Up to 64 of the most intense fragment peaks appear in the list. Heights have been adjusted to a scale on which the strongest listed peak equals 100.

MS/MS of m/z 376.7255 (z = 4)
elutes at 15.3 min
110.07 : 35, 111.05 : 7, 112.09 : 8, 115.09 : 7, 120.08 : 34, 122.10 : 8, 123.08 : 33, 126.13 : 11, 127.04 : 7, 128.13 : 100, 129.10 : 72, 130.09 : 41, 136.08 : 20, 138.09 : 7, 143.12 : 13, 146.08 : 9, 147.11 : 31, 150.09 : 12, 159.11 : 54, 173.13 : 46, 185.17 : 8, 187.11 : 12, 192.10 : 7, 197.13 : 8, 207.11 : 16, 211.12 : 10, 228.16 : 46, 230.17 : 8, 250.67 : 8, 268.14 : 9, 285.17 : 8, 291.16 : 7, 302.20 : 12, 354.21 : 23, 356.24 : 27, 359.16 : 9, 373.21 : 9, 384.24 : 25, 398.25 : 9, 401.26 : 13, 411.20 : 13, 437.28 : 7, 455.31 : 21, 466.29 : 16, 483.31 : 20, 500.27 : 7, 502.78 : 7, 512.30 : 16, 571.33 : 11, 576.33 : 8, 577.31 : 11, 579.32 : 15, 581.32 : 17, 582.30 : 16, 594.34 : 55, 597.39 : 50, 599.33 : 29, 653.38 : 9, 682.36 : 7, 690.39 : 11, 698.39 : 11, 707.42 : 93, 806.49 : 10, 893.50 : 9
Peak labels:
- 707.42: y(5)
- 129.10: y(1)-H2O
- 594.34: y(4)
- 130.09: y(1)-NH3
- 147.11: y(1)
- 356.24: a(4)
- 384.24: b(4)
- 354.21: y(5)++
- 455.31: a(5)
- 483.31: b(5)
- 136.08: immonium Y
- 143.12: a(2)
- 690.39: y(5)-NH3
- 577.31: y(4)-NH3
- 698.39: b(7)
- 806.49: y(6)
- 398.25: LQR internal
- 893.50: y(7)
- 576.33: y(4)-H2O
- 112.09: immonium R-NH3
- 285.17: ARG internal
- 502.78: y(8)-NH3++
Best candidate: VARGVQSVLQRYK
Reliability: 0.99
Elemental formula: C66H114N22O18
Calculated mass: 1502.8681 Da
Precursor error: +3.2 ppm
Cleavages seen: 7 of 12
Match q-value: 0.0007
From protein: ATP synthase subunit beta (atpD, A0A0K2G7Z8)
Residues: 373-385
Organism: Nitrospira moscoviensis
Precursor neutral mass: 1502.873 Da
Residues the ladder does not order: V1-G4, Q10-Y12

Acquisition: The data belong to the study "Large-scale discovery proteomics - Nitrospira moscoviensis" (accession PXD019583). The material is from Nitrospira moscoviensis. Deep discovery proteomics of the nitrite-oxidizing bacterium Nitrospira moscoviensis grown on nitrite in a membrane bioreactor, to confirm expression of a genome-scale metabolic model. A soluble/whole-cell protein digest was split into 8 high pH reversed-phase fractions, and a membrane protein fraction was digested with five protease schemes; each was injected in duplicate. Conditions of this sample: strain: M-1; genome: NZ_CP011801.1; material: cells; medium: NOB mineral salts medium with nitrite; setting: membrane bioreactor, steady state; extract: membrane protein fraction (DDM solubilised). Proteins were proteolysed with trypsin. For these measurements the instrument was Q Exactive.